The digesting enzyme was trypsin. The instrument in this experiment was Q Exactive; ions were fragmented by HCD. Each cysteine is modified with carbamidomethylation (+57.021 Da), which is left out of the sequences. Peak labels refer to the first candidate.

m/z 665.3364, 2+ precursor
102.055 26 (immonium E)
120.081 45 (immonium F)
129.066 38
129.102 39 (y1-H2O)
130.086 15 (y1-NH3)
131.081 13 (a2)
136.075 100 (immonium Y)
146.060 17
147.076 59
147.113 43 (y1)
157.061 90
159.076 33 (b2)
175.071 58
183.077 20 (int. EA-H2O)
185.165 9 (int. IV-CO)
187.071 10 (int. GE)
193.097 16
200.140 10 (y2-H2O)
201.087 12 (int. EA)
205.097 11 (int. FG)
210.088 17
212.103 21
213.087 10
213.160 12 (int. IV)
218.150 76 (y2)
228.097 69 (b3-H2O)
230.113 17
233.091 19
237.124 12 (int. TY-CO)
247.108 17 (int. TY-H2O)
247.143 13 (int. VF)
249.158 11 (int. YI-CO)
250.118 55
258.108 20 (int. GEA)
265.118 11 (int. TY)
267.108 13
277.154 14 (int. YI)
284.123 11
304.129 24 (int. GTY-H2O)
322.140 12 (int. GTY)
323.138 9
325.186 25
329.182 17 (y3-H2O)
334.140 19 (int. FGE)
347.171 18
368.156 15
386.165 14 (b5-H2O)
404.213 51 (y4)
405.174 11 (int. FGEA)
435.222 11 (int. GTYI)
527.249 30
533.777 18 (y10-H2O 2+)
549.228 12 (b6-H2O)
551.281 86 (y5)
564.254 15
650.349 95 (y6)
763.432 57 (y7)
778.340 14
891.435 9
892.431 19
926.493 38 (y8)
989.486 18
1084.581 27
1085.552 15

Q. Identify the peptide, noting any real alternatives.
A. SASGTYIVFGEAK [99%]

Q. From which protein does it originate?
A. Nascent polypeptide-associated complex subunit alpha (DASC09_053080, A0AAV5QST2, Saccharomycopsis crataegensis), residues 60 to 72.

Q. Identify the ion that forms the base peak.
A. The annotation at m/z 136.075 is immonium Y, which stands for the immonium ion of tyrosine.

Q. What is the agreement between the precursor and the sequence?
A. The calculated value is m/z 665.3379, and the resulting error is -2.2 ppm.

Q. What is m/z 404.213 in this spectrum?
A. m/z 404.213, ion y4, the last 4 residues (GEAK), charge 1+.